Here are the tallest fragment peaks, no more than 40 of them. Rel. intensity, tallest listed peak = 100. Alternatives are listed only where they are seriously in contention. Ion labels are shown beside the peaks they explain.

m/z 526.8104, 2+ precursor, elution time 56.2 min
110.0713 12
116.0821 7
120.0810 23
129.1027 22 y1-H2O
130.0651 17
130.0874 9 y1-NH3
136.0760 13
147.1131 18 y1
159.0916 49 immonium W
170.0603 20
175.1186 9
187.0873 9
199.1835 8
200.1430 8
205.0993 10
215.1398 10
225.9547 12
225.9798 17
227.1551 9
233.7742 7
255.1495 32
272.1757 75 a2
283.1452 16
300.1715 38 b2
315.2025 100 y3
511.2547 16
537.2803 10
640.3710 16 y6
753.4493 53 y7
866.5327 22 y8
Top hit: WLIDPIPAK - secure
Modifications: none; Error: -0.4 ppm; Share of listed intensity explained: 60%; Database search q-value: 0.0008; Measured neutral mass: 1051.606 Da; Stretches of unproven order: D4-I6, P7-A8

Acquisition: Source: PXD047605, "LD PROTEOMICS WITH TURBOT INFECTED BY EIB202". The sample is from Scophthalmus maximus. The sample: material: liver lipid droplets; time: 48 hours post-injection; treatment: PBS injection (control). Proteins were digested with trypsin. The measurements used Q Exactive HF as the mass spectrometer and HCD for fragmentation.